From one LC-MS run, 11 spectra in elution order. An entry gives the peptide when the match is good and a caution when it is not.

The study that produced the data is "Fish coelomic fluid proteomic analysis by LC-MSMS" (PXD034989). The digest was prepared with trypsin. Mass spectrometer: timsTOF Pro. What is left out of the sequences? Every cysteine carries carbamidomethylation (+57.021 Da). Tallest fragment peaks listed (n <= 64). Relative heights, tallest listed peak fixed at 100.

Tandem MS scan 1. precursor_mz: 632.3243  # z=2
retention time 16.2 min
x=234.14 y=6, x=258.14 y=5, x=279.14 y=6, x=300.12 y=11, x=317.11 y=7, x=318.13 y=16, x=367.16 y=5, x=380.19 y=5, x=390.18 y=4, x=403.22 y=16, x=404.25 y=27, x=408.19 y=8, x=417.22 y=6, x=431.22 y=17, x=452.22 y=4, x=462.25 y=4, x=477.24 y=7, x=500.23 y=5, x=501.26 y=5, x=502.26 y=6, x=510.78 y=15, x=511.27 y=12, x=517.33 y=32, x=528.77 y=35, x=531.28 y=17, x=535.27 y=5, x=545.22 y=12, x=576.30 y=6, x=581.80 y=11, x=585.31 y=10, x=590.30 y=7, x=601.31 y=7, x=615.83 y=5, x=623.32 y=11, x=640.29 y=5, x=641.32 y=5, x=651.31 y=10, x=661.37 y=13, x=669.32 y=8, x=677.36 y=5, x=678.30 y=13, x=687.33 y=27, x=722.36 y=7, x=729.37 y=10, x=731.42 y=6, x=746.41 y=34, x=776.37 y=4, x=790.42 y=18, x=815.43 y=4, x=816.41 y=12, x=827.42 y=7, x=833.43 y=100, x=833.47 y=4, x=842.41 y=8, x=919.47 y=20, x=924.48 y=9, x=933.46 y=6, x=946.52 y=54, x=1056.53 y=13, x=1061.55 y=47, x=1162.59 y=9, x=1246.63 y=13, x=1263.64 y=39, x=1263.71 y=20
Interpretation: TTDISNDLKEK
Estimated probability: 99%
Backbone bonds with an ion: 7 of 10
Ion assignments: y2-H2O at 258.14, b3-H2O at 300.12, internal SND at 317.11, b3 at 318.13, a4 at 403.22, y3 at 404.25, y7²⁺ at 417.22, b4 at 431.22, b5-H2O at 500.23, y4 at 517.33, y9²⁺ at 531.28, y10²⁺ at 581.80, parent-H2O²⁺ at 623.32, y6-NH3 at 729.37, y6 at 746.41, y7-H2O at 815.43, y7-NH3 at 816.41, y7 at 833.43, y8 at 946.52, y9 at 1061.55, y10 at 1162.59, parent at 1263.64

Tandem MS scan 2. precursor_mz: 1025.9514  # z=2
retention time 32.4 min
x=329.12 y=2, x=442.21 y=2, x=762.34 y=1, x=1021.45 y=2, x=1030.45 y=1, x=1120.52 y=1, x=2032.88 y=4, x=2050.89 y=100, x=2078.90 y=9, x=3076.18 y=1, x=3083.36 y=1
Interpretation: CPAISTDGEVTASGNTEEGR
Estimated probability: 90%
Backbone bonds with an ion: 5 of 19
Ion assignments: b3 at 329.12, b4 at 442.21, y7 at 762.34, y10 at 1021.45, b10 at 1030.45, y11 at 1120.52, parent at 2050.89

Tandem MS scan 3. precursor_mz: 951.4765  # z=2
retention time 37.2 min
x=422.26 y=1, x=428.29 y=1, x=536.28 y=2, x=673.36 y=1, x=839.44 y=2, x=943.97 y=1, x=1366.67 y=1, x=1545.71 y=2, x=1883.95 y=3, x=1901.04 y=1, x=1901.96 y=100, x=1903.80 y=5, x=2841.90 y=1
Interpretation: HLVANNVDMVHEDAPLK
Estimated probability: 60%
Ion assignments: y4 at 428.29, b14 at 1545.71, parent at 1901.96

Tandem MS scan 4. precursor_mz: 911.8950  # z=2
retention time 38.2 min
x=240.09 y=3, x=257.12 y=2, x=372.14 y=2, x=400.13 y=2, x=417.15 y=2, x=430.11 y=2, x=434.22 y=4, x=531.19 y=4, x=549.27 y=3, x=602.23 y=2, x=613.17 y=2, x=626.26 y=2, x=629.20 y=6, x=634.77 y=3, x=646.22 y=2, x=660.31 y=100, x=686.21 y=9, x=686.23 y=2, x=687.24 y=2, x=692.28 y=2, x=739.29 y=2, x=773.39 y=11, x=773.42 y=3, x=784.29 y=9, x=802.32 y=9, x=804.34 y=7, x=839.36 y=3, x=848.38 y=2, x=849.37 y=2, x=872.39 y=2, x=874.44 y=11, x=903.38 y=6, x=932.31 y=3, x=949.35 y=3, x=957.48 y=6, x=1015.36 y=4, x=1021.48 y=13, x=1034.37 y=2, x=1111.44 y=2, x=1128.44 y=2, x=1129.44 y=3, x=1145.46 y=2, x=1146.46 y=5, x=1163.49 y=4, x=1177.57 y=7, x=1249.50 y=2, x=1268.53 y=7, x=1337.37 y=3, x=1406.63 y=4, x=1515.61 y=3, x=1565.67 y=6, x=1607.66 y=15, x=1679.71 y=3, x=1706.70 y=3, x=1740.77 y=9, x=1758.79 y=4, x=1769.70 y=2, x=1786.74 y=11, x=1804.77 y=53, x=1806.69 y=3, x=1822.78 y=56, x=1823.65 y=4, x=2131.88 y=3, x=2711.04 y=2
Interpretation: QQCNDGVM(ox)TLPECVR
Estimated probability: 99%
Backbone bonds with an ion: 9 of 14
Ion assignments: b2 at 257.12, b3-NH3 at 400.13, b3 at 417.15, y3 at 434.22, b4 at 531.19, b5-NH3 at 629.20, b5 at 646.22, y5 at 660.31, b6-NH3 at 686.21, y6 at 773.39, b7 at 802.32, y14-NH3²⁺ at 839.36, y7 at 874.44, parent-NH3²⁺ at 903.38, b8-NH3 at 932.31, b8 at 949.35, y8-CH4SO at 957.48, y8 at 1021.48, b10-H2O at 1145.46, b10-NH3 at 1146.46, b10 at 1163.49, y10 at 1177.57, y12 at 1406.63, parent at 1822.78

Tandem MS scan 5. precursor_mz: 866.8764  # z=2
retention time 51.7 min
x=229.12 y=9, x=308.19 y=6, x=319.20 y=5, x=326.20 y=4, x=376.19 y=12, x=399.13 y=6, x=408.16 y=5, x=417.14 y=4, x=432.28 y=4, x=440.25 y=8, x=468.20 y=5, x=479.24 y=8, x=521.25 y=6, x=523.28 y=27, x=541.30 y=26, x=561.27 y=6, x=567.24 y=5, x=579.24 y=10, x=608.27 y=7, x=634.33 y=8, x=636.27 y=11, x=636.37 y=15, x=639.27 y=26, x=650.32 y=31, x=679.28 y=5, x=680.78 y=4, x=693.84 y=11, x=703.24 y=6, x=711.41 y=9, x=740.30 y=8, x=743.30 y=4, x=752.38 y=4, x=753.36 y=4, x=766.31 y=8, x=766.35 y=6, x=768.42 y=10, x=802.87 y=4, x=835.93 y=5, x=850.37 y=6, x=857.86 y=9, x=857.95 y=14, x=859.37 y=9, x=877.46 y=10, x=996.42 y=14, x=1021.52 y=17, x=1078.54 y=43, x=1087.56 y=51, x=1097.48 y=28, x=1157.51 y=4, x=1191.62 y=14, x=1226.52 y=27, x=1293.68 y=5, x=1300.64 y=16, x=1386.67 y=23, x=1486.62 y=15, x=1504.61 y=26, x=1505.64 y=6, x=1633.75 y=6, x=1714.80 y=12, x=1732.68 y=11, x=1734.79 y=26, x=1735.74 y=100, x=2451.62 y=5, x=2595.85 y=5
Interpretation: VEFMETEDICSSASK
Estimated probability: 99%
Backbone bonds with an ion: 7 of 14
Ion assignments: b2 at 229.12, b3 at 376.19, internal EFM at 408.16, y5 at 479.24, a5 at 608.27, b5 at 636.27, y6 at 639.27, y12²⁺ at 679.28, parent-H2O²⁺ at 857.86, y9 at 996.42, y10 at 1097.48, y11 at 1226.52, y13-H2O at 1486.62, y13 at 1504.61

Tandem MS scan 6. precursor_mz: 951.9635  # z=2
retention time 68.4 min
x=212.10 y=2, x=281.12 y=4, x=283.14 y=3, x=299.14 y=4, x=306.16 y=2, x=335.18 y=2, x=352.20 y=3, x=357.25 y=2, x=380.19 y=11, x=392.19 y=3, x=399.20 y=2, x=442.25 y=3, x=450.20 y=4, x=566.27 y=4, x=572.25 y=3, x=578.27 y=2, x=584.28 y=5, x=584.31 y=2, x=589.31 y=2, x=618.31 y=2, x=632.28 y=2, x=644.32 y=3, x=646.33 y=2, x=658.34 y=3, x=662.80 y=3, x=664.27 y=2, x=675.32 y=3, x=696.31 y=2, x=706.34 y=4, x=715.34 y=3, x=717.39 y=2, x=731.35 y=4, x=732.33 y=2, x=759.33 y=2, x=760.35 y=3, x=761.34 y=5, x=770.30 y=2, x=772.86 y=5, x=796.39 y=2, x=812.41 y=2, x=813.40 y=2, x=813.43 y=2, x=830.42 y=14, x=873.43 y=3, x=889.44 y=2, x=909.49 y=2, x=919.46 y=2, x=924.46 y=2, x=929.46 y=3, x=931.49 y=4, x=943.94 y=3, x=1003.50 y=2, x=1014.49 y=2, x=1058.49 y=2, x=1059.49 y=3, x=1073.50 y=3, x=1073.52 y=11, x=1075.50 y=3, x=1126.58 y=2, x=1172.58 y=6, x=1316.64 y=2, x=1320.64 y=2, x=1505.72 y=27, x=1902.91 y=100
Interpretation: GGPSVWFVSNIDGTHMAK
Estimated probability: 90%
Backbone bonds with an ion: 6 of 17
Ion assignments: b4-H2O at 281.12, b5-H2O at 380.19, b6-H2O at 566.27, y11-NH3²⁺ at 578.27, b6 at 584.28, y6 at 644.32, b7 at 731.35, b8-H2O at 812.41, b8 at 830.42, y10 at 1073.50, b11-H2O at 1126.58, y11 at 1172.58, b13 at 1316.64, y13 at 1505.72, parent at 1902.91

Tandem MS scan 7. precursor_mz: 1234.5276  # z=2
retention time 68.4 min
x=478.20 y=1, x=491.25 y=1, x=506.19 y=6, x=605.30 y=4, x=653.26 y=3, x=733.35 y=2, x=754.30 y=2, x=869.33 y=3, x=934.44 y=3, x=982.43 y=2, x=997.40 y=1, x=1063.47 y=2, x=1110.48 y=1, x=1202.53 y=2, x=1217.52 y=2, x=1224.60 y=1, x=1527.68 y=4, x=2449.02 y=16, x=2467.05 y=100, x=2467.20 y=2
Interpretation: DSM(ox)GVFTDAGLMFESSTAGGTNTR
Estimated probability: 90%
Backbone bonds with an ion: 8 of 23
Ion assignments: a5 at 478.20, y4 at 491.25, b5 at 506.19, y6 at 605.30, b6 at 653.26, b7 at 754.30, b8 at 869.33, y10-NH3 at 934.44, b10 at 997.40, y11-NH3 at 1063.47, b11 at 1110.48, parent-CH4SO²⁺ at 1202.53

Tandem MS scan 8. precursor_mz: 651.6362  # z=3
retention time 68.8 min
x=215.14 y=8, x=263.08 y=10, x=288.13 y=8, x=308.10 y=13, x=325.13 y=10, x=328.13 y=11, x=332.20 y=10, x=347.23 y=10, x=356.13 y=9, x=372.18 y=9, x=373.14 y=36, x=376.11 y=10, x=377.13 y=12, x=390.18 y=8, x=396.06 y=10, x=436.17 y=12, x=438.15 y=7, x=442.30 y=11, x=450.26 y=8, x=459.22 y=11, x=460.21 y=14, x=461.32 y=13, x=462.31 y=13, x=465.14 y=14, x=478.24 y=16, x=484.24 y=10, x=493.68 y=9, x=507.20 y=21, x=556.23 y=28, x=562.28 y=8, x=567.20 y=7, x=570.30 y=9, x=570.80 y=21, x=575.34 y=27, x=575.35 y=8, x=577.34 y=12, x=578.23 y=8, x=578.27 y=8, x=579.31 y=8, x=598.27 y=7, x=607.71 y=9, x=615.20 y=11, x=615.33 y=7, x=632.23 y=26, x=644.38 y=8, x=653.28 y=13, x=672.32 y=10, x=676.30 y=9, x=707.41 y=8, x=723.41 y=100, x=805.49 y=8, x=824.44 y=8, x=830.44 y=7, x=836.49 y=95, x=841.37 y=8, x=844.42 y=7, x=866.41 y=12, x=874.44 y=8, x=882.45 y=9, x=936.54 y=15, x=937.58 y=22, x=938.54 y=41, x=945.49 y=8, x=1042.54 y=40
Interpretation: CFCFQAPPAEEELVQK
Estimated probability: 90%
Backbone bonds with an ion: 6 of 15
Ion assignments: b2 at 308.10, y10²⁺ at 570.30, b4 at 615.20, y7 at 874.44, y8 at 945.49, y9 at 1042.54

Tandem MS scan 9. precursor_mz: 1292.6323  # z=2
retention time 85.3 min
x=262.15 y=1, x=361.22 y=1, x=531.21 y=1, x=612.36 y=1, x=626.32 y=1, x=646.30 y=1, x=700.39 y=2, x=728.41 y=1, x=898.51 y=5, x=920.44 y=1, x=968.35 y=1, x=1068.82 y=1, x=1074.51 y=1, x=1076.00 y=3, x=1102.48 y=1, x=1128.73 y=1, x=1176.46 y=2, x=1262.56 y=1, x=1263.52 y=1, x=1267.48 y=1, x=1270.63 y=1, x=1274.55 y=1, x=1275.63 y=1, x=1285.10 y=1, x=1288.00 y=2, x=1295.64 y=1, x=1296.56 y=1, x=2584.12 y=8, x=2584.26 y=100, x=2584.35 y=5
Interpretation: GSTCVSVQVACFYNIPTPIEVSR
Estimated probability: 60%
Ion assignments: y2 at 262.15, y3 at 361.22, y6 at 700.39, y8 at 898.51, b12 at 1296.56

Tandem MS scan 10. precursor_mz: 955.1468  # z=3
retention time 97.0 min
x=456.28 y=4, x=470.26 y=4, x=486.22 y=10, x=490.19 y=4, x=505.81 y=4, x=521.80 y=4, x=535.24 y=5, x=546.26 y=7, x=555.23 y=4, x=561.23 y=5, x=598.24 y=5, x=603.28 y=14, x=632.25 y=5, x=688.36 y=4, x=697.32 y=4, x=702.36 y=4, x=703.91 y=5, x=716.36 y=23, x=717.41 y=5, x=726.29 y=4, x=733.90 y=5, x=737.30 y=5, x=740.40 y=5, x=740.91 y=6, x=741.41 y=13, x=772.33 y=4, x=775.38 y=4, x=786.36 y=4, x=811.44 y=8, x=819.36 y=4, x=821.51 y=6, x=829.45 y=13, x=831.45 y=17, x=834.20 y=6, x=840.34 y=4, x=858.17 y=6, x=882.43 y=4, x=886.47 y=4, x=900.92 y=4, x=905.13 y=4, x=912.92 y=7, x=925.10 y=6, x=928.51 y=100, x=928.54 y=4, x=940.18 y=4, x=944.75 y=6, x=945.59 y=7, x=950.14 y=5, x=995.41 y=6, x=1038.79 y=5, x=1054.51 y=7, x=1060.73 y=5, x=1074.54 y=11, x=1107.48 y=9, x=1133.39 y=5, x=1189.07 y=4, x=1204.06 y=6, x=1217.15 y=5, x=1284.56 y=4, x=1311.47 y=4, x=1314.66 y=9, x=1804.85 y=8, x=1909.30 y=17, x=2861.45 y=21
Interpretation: DVSLMGILGEADISYEEIPGSQTPTLK
Estimated probability: 90%
Backbone bonds with an ion: 8 of 26
Ion assignments: internal YEEI at 535.24, b5 at 546.26, b6 at 603.28, b7 at 716.36, y14²⁺ at 775.38, b8-H2O at 811.44, b8 at 829.45, y8 at 831.45, b9 at 886.47, y9 at 928.51, y20²⁺ at 1074.54, b13 at 1314.66

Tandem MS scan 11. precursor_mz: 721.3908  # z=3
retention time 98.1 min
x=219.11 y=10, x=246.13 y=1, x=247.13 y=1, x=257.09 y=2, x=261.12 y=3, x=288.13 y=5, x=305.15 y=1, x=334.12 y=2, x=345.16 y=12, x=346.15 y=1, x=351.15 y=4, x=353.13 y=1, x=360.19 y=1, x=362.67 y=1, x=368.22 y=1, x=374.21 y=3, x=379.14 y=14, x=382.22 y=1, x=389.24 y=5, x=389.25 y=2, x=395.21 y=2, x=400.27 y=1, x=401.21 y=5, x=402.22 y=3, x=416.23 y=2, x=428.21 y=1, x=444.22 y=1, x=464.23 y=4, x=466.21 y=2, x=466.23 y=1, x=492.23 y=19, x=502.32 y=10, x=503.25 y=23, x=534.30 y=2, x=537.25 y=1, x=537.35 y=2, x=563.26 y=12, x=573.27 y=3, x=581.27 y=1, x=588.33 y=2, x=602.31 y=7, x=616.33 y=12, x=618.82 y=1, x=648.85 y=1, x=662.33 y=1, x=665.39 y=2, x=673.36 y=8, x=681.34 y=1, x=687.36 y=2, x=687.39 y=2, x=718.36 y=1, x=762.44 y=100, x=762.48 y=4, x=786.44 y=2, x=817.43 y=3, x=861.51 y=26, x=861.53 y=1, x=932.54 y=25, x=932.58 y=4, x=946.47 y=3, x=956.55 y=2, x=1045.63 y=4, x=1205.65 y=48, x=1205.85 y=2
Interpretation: APAPYDKTLCLAVPYIEIK
Estimated probability: 90%
Backbone bonds with an ion: 8 of 18
Ion assignments: internal CLA at 345.16, internal VPY at 360.19, internal PYI at 374.21, y3 at 389.24, y4 at 502.32, internal PYIE at 503.25, internal PYIEI at 616.33, y5 at 665.39, y6 at 762.44, y7 at 861.51, y8 at 932.54, y9 at 1045.63, y10 at 1205.65